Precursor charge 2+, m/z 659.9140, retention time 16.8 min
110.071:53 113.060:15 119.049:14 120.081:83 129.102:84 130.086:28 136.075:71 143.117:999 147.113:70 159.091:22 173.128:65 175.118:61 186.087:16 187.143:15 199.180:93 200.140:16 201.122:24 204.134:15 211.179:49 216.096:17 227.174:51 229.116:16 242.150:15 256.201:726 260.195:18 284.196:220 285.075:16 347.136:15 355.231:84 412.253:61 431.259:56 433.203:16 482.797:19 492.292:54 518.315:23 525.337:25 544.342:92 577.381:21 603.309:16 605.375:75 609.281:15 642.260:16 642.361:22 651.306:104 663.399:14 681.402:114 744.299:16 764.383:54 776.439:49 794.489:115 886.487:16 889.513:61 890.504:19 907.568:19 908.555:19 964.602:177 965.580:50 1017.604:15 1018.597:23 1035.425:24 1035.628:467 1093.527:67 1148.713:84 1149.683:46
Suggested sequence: [Carbamidomethyl]-IIAGILHLGNIK
Reliability: 0.80
Fragment matches: [(110.071, "Imm-H"), (129.102, "y1-H2O"), (130.086, "y1-NH3"), (143.117, "a1"), (147.113, "y1"), (199.180, "IL-CO internal"), (227.174, "IL internal"), (242.150, "IAG internal"), (256.201, "a2"), (260.195, "y2"), (284.196, "b2"), (355.231, "b3"), (412.253, "b4"), (431.259, "y4"), (482.797, "y9^2+"), (518.315, "y10^2+"), (525.337, "b5"), (544.342, "y5"), (681.402, "y6"), (794.489, "y7"), (907.568, "y8"), (964.602, "y9"), (1018.597, "y10-NH3"), (1035.628, "y10"), (1148.713, "y11")]

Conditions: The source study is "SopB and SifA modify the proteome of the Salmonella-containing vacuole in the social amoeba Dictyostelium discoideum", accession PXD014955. The study's record names Dictyostelium discoideum and Salmonella enterica subsp. enterica serovar Typhimurium str. 14028S. Conditions of this sample: fraction: gel slice 2. The peptides come from proteins digested with trypsin. Run on Q Exactive, fragmented with HCD.